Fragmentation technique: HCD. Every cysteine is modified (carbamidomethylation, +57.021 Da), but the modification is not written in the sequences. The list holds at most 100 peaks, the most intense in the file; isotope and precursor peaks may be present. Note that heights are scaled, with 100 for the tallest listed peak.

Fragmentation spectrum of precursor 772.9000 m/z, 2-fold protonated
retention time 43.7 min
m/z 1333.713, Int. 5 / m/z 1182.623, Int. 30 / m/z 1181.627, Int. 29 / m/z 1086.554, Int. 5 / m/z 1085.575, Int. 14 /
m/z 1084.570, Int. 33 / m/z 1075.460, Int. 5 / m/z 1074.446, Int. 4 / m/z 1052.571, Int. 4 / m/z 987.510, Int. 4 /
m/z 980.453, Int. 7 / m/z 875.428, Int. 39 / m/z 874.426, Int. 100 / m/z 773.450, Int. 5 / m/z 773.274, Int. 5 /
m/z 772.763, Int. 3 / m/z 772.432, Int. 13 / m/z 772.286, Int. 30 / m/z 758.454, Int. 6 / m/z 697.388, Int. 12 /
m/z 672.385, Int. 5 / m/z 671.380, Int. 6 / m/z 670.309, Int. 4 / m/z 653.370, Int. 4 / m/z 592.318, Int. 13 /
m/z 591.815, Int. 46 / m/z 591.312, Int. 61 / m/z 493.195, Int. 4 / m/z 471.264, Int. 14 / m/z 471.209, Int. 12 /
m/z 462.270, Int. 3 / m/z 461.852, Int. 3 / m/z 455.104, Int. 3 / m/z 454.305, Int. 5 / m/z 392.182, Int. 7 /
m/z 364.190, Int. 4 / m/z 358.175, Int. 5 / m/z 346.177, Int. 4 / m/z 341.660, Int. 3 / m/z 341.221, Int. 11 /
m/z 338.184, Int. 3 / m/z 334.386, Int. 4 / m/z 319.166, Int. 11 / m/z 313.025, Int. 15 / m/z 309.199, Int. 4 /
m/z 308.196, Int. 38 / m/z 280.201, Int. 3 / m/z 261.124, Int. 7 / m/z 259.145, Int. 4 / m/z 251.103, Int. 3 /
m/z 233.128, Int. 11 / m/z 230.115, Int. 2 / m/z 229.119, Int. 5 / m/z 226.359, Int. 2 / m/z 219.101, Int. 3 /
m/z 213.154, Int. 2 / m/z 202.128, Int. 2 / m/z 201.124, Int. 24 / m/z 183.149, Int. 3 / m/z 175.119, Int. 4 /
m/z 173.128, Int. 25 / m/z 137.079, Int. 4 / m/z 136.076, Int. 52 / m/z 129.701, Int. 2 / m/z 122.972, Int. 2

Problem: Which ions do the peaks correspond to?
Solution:
ion	m/z
y8	874.426
y5	591.312
Y immonium	136.076
y8 13C	875.428
internal-PPI	308.196
y10	1084.570
y11 13C	1182.623
y11	1181.627
a2	173.128
b2	201.124
internal-IYPP	471.264
y10 13C	1085.575
y5 13C	592.318
internal-YP-CO	233.128
internal-YP	261.124
b6	671.380
internal-YPP	358.175
b6 13C	672.385
y9	987.510
b3	364.190
internal-PPI 13C	309.199
b6-H2O	653.370
b3-H2O	346.177
y1	175.119
Y immonium 13C	137.079
y4	462.270
b2 13C	202.128

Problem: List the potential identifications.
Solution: SIYPPIPGEESSLR (very strong)

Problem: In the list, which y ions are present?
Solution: y1, y4, y5, y8, y9, y10 and y11.